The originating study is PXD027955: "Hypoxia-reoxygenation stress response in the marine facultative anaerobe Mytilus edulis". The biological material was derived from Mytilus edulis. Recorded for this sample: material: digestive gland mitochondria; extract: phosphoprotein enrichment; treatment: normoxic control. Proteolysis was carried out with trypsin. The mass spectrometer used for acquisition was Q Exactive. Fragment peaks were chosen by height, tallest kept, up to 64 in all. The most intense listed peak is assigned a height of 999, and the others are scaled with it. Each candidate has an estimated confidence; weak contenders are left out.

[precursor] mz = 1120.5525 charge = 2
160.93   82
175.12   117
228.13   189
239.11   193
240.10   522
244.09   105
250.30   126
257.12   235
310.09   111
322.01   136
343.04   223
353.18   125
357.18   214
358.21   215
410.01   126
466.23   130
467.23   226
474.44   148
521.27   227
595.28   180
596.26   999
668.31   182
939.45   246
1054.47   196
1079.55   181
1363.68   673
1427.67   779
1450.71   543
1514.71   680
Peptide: QQLNEISPYIDGTLM[Oxidation]YGPGK
Match confidence: probable, 90%
Modified residues: oxidation on M15; Molecular formula: C99H154N24O33S; Explained intensity: 83%; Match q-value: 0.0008; Protein match: NAD(P)H oxidase (H2O2-forming) (MEDL_7909, A0A8S3QDP3); Protein positions: 159-178; Organism: Mytilus edulis
Assigned peaks: 358.21 = y4 | 521.27 = y5 | 668.31 = y6 | 939.45 = y9 | 1054.47 = y10 | 1427.67 = y13 | 1514.71 = y14 | 257.12 = b2 | 1363.68 = y13-CH4SO | 1450.71 = y14-CH4SO | 239.11 = b2-H2O | 240.10 = b2-NH3 | 353.18 = b3-NH3 | 466.23 = b4-H2O | 467.23 = b4-NH3 | 595.28 = b5-H2O | 596.26 = b5-NH3 | 228.13 = LN internal | 357.18 = LNE internal